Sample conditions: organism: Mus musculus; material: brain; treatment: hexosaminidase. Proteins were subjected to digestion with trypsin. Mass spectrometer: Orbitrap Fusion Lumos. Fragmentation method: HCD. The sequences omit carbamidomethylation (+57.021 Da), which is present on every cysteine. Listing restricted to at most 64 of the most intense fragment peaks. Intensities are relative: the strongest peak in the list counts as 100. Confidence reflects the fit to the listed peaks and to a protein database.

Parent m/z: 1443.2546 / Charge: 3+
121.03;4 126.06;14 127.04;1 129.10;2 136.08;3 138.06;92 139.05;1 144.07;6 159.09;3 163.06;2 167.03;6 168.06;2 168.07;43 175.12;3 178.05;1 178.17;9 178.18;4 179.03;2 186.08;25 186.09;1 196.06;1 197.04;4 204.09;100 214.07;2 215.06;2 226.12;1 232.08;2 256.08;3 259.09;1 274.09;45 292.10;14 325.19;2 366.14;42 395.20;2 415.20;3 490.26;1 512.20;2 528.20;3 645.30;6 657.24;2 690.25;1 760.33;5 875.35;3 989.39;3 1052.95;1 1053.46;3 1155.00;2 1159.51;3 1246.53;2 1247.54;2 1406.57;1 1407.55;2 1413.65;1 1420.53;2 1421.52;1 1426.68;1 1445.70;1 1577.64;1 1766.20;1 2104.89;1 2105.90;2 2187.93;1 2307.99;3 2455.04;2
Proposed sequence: LDWLGNCSGLNDDSYGYR with an N-glycan of about 2223 Da, composition not settled
Estimated confidence: probable, 90%
Close rivals: nothing close
Neutral mass: 4326.742 Da
Ions assigned: 204.09 ox HexNAc; 138.06 ox HexNAc fragment; 168.07 ox HexNAc-2H2O; 366.14 ox HexHexNAc; 186.08 ox HexNAc-H2O; 645.30 y5; 144.07 ox HexNAc fragment; 760.33 y6; 528.20 ox Hex2HexNAc; 415.20 b3; 159.09 Imm-W; 2307.99 Y1; 1159.51 y10; 989.39 y8; 175.12 y1; 1053.46 Y0++ iso1; 136.08 Imm-Y; 875.35 y7; 1247.54 y11 iso1; 395.20 y3; 1246.53 y11; 512.20 ox HexHexNAcFuc; 1406.57 y12; 1577.64 y14; 1052.95 Y0++